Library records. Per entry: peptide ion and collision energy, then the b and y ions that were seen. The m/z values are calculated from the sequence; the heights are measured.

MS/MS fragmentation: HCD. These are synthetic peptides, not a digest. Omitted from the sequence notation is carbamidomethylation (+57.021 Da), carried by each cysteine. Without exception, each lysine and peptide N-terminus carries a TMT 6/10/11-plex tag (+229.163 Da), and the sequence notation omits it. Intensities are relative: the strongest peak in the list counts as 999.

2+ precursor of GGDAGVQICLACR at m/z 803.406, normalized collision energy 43
175.119 [400] (y1)
287.192 [150] (b1)
335.150 [110] (y2)
344.213 [80] (b2)
406.187 [150] (y3)
459.240 [699] (b3)
519.271 [130] (y4)
530.277 [170] (b4)
587.299 [999] (b5)
679.301 [130] (y5)
686.367 [589] (b6)
792.385 [80] (y6)
814.426 [729] (b7)
920.444 [80] (y7)
927.510 [150] (b8)
1076.534 [90] (y9)
1087.540 [100] (b9)
1147.571 [340] (y10)
1431.692 [70] (b12)

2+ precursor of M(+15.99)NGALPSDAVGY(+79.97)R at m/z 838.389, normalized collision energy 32
175.119 [250] (y1)
377.206 [140] (b1)
475.170 [130] (y3)
491.249 [50] (b2)
548.270 [30] (b3)
574.238 [40] (y4)
619.307 [190] (b4)
645.276 [999] (y5)
732.391 [410] (b5)
760.303 [80] (y6)
847.335 [70] (y7)
944.387 [669] (y8)
1031.503 [260] (b8)
1057.471 [110] (y9)
1128.509 [50] (y10)
1185.530 [140] (y11)
1201.608 [70] (b10)
1299.573 [110] (y12)

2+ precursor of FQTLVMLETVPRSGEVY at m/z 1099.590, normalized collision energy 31
182.081 [20] (y1)
377.239 [759] (b1)
505.297 [639] (b2)
606.345 [579] (b3)
710.347 [50] (y6)
719.429 [879] (b4)
807.400 [699] (y7)
818.497 [999] (b5)
822.971 [190] (b12++)
866.487 [60] (b13++)
894.998 [30] (b14++)
906.468 [160] (y8)
949.538 [500] (b6)
959.519 [569] (b15++)
1007.516 [529] (y9)
1009.053 [360] (b16++)
1062.622 [310] (b7)
1136.558 [270] (y10)
1191.665 [310] (b8)
1249.642 [260] (y11)
1292.712 [120] (b9)
1380.683 [390] (y12)
1391.781 [70] (b10)
1479.751 [190] (y13)
1592.835 [60] (y14)
1693.883 [70] (y15)
1821.942 [30] (y16)

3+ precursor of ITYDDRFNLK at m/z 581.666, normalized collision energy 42
343.254 [599] (b1)
376.276 [889] (y1)
444.302 [410] (b2)
453.790 [639] (y5++)
489.360 [370] (y2)
497.264 [100] (b6++)
511.303 [999] (y6++)
568.817 [30] (y7++)
603.403 [310] (y3)
607.365 [160] (b3)
627.819 [50] (b8++)
684.361 [20] (b9++)
700.872 [120] (y9++)
722.392 [539] (b4)
750.471 [280] (y4)
837.419 [210] (b5)
906.572 [10] (y5)
1021.599 [10] (y6)

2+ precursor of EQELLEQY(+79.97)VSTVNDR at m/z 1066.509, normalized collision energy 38
175.119 [999] (y1)
290.146 [120] (y2)
359.213 [579] (b1)
404.189 [230] (y3)
487.271 [420] (b2)
503.257 [160] (y4)
616.314 [929] (b3)
691.337 [220] (y6)
729.398 [689] (b4)
790.405 [180] (y7)
842.482 [599] (b5)
971.525 [450] (b6)
1033.435 [90] (y8)
1099.583 [260] (b7)
1342.613 [140] (b8)
1403.620 [110] (y11)
1441.681 [90] (b9)
1516.704 [120] (y12)

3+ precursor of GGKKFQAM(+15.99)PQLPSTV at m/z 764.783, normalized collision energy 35
118.086 [62] (y1)
219.134 [500] (y2)
306.166 [146] (y3)
403.219 [853] (y4)
516.303 [146] (y5)
529.868 [62] (b4++)
603.402 [62] (b5++)
667.432 [354] (b6++)
702.950 [625] (b7++)
741.414 [42] (y7)
776.468 [770] (b8++)
824.994 [62] (b9++)
889.023 [999] (b10++)
945.566 [395] (b11++)
1037.608 [21] (b13++)
1058.729 [21] (b4)
1333.856 [21] (b6)
1404.893 [21] (b7)

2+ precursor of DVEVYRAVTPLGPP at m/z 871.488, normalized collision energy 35
116.071 [120] (y1)
213.123 [999] (y2)
270.145 [300] (y3)
345.197 [539] (b1)
444.266 [100] (b2)
480.282 [220] (y5)
573.308 [210] (b3)
581.329 [130] (y6)
631.851 [230] (b9++)
672.377 [160] (b4)
680.377 [120] (b10++)
736.919 [370] (b11++)
751.435 [80] (y8)
765.430 [490] (b12++)
813.956 [260] (b13++)
835.440 [90] (b5)
1070.599 [80] (y10)
1161.646 [70] (b8)
1169.668 [90] (y11)
1262.694 [120] (b9)
1298.710 [130] (y12)
1397.779 [180] (y13)
1472.831 [90] (b11)
1529.853 [230] (b12)

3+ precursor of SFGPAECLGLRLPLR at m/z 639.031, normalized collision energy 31
175.119 [999] (y1)
317.202 [156] (b1)
385.256 [125] (y3)
412.777 [31] (y7++)
464.271 [125] (b2)
469.319 [62] (y8++)
498.340 [156] (y4)
521.292 [312] (b3)
549.334 [500] (y9++)
689.382 [406] (b5)
697.900 [125] (y12++)
709.377 [219] (b11++)
726.411 [219] (y13++)
765.919 [219] (b12++)
799.945 [187] (y14++)
814.445 [94] (b13++)
818.425 [500] (b6)
870.987 [843] (b14++)
978.455 [187] (b7)
1091.539 [62] (b8)
1148.561 [62] (b9)

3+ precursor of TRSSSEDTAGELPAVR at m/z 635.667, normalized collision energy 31
175.119 [207] (y1)
439.232 [103] (b6++)
442.277 [241] (y4)
496.746 [999] (b7++)
547.270 [172] (b8++)
555.361 [207] (y5)
582.788 [241] (b9++)
611.299 [103] (b10++)
675.820 [448] (b11++)
684.404 [34] (y6)
732.362 [344] (b12++)
741.425 [310] (y7)
812.462 [138] (y8)
816.407 [138] (b14++)
865.942 [103] (b15++)
913.510 [379] (y9)
992.485 [34] (b7)
1028.537 [69] (y10)

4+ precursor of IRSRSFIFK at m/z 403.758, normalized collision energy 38
248.168 [140] (b4+++)
250.181 [50] (b2++)
262.176 [30] (y2++)
277.178 [170] (b5+++)
293.697 [10] (b3++)
326.201 [140] (b6+++)
343.254 [30] (b1)
363.896 [50] (b7+++)
371.748 [30] (b4++)
376.276 [999] (y1)
392.252 [30] (y4++)
412.919 [30] (b8+++)
415.264 [40] (b5++)
488.798 [190] (b6++)
513.819 [20] (y6++)
523.344 [959] (y2)
545.340 [50] (b7++)
557.335 [30] (y7++)
618.874 [60] (b8++)
636.428 [50] (y3)
783.497 [20] (y4)

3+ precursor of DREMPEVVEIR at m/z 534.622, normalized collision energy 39
175.119 [559] (y1)
251.153 [120] (b2++)
288.203 [999] (y2)
315.674 [210] (b3++)
345.197 [60] (b1)
381.194 [80] (b4++)
417.246 [80] (y3)
421.243 [50] (y7++)
429.721 [60] (b5++)
494.242 [619] (b6++)
516.314 [180] (y4)
543.776 [450] (b7++)
593.310 [300] (b8++)
615.382 [190] (y5)
629.335 [90] (y10++)
630.341 [50] (b3)
657.832 [360] (b9++)
714.374 [20] (b10++)
761.381 [20] (b4)
841.478 [230] (y7)
972.518 [40] (y8)
987.477 [70] (b6)
1086.545 [40] (b7)
1101.561 [20] (y9)

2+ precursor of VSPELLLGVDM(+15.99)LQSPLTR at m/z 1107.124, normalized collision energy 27
175.119 [150] (y1)
276.167 [50] (y2)
329.239 [999] (b1)
416.271 [949] (b2)
486.303 [270] (y4)
573.336 [220] (y5)
642.366 [290] (b4)
701.394 [90] (y6)
755.450 [260] (b5)
814.478 [60] (y7)
868.534 [370] (b6)
899.493 [80] (y16++)
943.009 [100] (y17++)
961.514 [500] (y8)
981.618 [490] (b7)
1038.640 [100] (b8)
1076.541 [150] (y9)
1137.708 [190] (b9)
1175.609 [60] (y10)
1232.630 [290] (y11)
1252.735 [360] (b10)
1345.714 [140] (y12)
1458.798 [60] (y13)
1571.883 [30] (y14)
1797.978 [60] (y16)
1885.010 [50] (y17)